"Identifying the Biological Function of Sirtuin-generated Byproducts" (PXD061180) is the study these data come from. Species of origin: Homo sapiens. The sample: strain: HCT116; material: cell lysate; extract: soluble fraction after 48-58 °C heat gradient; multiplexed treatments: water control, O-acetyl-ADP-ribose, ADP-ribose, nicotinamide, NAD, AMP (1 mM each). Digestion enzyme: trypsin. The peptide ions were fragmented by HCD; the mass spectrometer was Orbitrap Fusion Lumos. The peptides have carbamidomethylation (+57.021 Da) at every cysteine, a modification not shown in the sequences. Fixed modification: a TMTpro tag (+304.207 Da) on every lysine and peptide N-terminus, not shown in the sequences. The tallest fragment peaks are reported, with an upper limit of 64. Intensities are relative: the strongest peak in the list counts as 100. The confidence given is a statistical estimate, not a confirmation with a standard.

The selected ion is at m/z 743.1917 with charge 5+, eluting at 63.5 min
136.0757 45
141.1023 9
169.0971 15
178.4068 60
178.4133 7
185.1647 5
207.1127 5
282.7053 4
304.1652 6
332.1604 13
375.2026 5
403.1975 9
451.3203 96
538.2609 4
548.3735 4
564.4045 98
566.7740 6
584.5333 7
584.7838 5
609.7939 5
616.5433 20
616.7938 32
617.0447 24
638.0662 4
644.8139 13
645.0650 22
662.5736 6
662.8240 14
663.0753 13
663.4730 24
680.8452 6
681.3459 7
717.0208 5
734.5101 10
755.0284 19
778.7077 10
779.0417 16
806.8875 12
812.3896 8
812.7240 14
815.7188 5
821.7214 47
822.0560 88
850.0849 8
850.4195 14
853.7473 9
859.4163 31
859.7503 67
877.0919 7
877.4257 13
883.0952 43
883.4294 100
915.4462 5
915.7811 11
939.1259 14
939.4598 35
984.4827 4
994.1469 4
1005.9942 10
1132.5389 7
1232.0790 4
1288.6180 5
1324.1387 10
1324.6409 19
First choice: FRDEELEHHDIGLDHDAELAPAYAVLK
Chance of being right: 0.99
Not ruled out: nothing close
PTMs: only the fixed ones
Precursor mass error: +0.8 ppm
Precursor neutral mass: 3710.922 Da
Order not fixed by the main ion series: F1-H8, H9-D10, I11-D14, H15-D16
Fragment matches:
m/z 883.4294: b(12)-17^2+
m/z 564.4045: y(2)
m/z 451.3203: y(1)
m/z 822.0560: b(18)^3+ isotope
m/z 859.7503: b(19)^3+ isotope
m/z 821.7214: b(18)^3+
m/z 136.0757: imm(Y)
m/z 883.0952: b(20)^3+
m/z 939.4598: b(22)^3+ isotope
m/z 859.4163: b(19)^3+
m/z 663.4730: y(3)
m/z 1324.6409: b(20)^2+ isotope
m/z 755.0284: b(16)^3+
m/z 779.0417: b(17)^3+ isotope
m/z 169.0971: int. AP
m/z 939.1259: b(22)^3+
m/z 332.1604: int. PAY
m/z 806.8875: b(10)^2+
m/z 915.7811: b(21)^3+ isotope
m/z 778.7077: b(17)^3+
m/z 1324.1387: b(20)^2+
m/z 1005.9942: b(14)^2+
m/z 734.5101: y(4)
m/z 141.1023: int. AP-28
m/z 403.1975: int. APAY
m/z 681.3459: b(8)^2+ isotope
m/z 680.8452: b(8)^2+
m/z 1288.6180: b(19)^2+
m/z 915.4462: b(21)^3+
m/z 282.7053: y(2)^2+
m/z 1232.0790: b(18)^2+
m/z 538.2609: b(10)^3+